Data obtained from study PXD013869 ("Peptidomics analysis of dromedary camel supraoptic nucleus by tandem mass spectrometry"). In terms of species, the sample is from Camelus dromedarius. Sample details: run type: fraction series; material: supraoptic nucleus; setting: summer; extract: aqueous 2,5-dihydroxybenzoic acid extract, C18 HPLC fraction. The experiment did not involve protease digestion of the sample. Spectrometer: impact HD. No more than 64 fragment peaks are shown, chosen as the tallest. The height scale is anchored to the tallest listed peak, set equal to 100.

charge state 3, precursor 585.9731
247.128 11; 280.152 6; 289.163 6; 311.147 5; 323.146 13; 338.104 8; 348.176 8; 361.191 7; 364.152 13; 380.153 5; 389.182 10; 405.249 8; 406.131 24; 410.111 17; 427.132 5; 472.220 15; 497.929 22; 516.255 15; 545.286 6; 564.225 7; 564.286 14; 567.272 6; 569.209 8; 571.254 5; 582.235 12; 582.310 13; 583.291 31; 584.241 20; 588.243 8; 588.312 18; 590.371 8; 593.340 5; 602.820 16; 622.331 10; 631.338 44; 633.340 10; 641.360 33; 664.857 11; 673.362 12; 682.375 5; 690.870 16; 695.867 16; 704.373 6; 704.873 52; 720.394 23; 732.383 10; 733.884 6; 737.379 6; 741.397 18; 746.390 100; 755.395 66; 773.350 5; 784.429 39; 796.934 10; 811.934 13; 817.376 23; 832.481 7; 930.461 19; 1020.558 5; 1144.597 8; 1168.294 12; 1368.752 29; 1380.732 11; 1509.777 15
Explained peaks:
| m/z | ion |
|---|---|
| 247.128 | y2+ +LD |
| 348.176 | y3+ +T |
| 796.934 | y15++ |
| 364.152 | b3+ +YAE |
| 633.340 | b5+ +LR |
| 704.373 | b6+ +A |
| 832.481 | b7+ +K |
| 1020.558 | b9+ +ST |
| 602.820 | b11++ +PS |
| 631.338 | b12++ +G |
| 704.873 | b13++ +F |
| 1509.777 | b14+ +T |
| 755.395 | b14++ |
| 811.934 | b15++ +L |
| 622.331 | b12-H2O++ |
| 695.867 | b13-H2O++ |
| 746.390 | b14-H2O++ |
| 389.182 | internal-PSGF |
Candidate: YAELRAKSTPSGFTLD [0.99]
Chemical formula: C78H122N20O26; Calculated mass: 1754.8839 Da; Error: +7.7 ppm; Intensity explained: 41%; Bonds covered: 11 of 15; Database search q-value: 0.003; Protein's organism: Camelus dromedarius